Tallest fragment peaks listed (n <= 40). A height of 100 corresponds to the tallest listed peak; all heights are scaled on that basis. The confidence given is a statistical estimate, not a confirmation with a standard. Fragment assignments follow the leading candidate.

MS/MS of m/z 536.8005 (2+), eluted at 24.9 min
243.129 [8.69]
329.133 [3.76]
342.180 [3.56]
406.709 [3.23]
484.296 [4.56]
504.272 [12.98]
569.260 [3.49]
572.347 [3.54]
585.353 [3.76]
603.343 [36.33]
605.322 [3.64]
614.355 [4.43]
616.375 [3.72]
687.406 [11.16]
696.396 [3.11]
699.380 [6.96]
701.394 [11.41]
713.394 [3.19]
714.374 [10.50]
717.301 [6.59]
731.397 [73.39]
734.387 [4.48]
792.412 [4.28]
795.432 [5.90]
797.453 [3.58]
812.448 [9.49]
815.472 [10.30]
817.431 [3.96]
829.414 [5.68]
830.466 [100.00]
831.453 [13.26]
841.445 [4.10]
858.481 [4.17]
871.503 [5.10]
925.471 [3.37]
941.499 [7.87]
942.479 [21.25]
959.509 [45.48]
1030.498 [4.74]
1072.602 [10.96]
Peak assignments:
| m/z | ion |
|---|---|
| 504.272 | y4+ |
| 603.343 | y5+ +V |
| 731.397 | y6+ +Q |
| 830.466 | y7+ +V |
| 959.509 | y8+ +E |
| 243.129 | b2+ +LE |
| 941.499 | b8+ |
| 713.394 | y6-H2O+ |
| 714.374 | y6-NH3+ |
| 812.448 | y7-H2O+ |
| 942.479 | y8-NH3+ |
| 1072.602 | precursor+ |
Assignment: LEVQVRESL 99%
Modifications: none | Chemical formula: C46H81N13O16 | Intensity explained: 69% | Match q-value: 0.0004 | Protein match: Antigen peptide transporter 1 (TAP1, Q03518) | Protein positions: 352-360 | Protein's organism: Homo sapiens | Observed mass: 1071.586 Da | Residues whose order the peaks leave open: R6-S8

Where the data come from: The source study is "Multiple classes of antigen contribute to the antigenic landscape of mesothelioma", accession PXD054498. Taxon: Homo sapiens. Recorded for this sample: material: pleural effusion cells; clinical group: epithelioid malignant pleural mesothelioma; extract: HLA class I peptides (W6/32 immunoprecipitation). Protease digestion: not performed. Instrument = Bruker Daltonics timsTOF series.